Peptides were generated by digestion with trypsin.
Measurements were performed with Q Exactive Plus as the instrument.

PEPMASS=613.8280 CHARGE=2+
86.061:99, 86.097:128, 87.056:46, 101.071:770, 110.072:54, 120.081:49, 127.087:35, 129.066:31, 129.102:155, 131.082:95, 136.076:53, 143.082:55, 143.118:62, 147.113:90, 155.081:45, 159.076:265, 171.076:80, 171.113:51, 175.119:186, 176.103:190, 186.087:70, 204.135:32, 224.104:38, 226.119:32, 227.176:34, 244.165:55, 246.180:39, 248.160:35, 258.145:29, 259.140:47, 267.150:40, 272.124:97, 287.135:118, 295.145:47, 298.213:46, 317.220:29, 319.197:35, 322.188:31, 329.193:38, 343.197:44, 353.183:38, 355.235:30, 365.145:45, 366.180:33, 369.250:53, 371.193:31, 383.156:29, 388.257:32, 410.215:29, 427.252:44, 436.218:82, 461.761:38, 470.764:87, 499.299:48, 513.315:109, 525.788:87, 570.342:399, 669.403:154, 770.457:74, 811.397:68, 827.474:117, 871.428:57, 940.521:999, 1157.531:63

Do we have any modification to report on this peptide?
Yes; oxidation on P4.

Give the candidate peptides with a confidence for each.
  TGQP[+15.9949]GTVGPAGIR 0.90

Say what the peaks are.
86.097 is imm L/I, 101.071 is imm Q, 127.087 is GP-CO internal, 129.066 is AG internal, 131.082 is a2, 143.082 is P[+15.9949]G-CO internal, 143.118 is GI-CO internal, 155.081 is GP internal, 159.076 is b2, 171.076 is P[+15.9949]G internal, 171.113 is GI internal, 175.119 is y1, 186.087 is GQ internal, 226.119 is GPA internal, 258.145 is GTV internal, 259.140 is a3, 272.124 is P[+15.9949]GT internal, 287.135 is b3, 371.193 is P[+15.9949]GTV internal, 383.156 is b4-NH3, 461.761 is y10-H2O 2+, 470.764 is y10 2+, 513.315 is y5, 525.788 is y11-H2O 2+, 570.342 is y6, 669.403 is y7, 770.457 is y8, 811.397 is b9, 827.474 is y9, 940.521 is y10

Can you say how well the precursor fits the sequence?
The mass error is 0.0 ppm, as the calculated m/z is 613.8280.

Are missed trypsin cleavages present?
None were missed.

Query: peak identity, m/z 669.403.
The identity of the m/z 669.403 peak is y7: the last 7 residues (VGPAGIR), charge 1+.